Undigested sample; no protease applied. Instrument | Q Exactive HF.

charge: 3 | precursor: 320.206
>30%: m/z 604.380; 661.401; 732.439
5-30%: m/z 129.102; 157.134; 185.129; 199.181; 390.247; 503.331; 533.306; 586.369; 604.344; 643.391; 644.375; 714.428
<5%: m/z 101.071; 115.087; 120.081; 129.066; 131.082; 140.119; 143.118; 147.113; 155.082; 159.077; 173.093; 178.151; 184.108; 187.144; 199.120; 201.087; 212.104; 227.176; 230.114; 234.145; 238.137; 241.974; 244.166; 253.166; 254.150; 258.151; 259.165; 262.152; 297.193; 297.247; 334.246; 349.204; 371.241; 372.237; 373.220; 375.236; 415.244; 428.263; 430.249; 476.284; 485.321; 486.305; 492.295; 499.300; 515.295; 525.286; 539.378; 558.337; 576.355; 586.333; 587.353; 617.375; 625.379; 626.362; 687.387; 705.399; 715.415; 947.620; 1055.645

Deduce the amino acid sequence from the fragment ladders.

Precursor neutral mass is 957.596 Da (m/z 320.206, charge state 3+).

y series, C-terminal end first, starting from the mass of water plus a proton (19.018):
y1 147.113: +128.095 = K
y2 234.145: +87.032 = S
y3 390.247: +156.102 = R
y4 503.331: +113.084 = L/I
y5 604.380: +101.049 = T
y6 661.401: +57.021 = G
y7 732.439: +71.038 = A
The gap from the last y ion to the whole peptide (MH+) is 226.16, which corresponds to a gap consistent with L/I + L/I

That gives [gap 226.16]AGTLRSK; these steps do not settle the rest. Each L may be isoleucine.

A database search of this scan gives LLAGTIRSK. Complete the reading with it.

LL accounts for the 226.16 gap (calc. 226.168).
Total: 957.597 Da calculated, 957.596 Da from the precursor.

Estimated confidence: 0.99
Matched peaks: 101.071 internal AG-CO, 129.066 internal AG, 129.102 y1-H2O, 131.082 internal GT-CO, 147.113 y1, 157.134 internal LA-CO, 159.077 internal GT, 185.129 internal LA, 199.181 a2, 212.104 internal AGT-H2O, 227.176 b2, 230.114 internal AGT, 234.145 y2, 371.241 internal TIR, 372.237 y3-H2O, 373.220 y3-NH3, 390.247 y3, 428.263 internal GTIR, 485.321 y4-H2O, 486.305 y4-NH3, 503.331 y4, 586.369 y5-H2O, 587.353 y5-NH3, 604.380 y5, 643.391 y6-H2O, 644.375 y6-NH3, 661.401 y6, 714.428 y7-H2O, 715.415 y7-NH3, 732.439 y7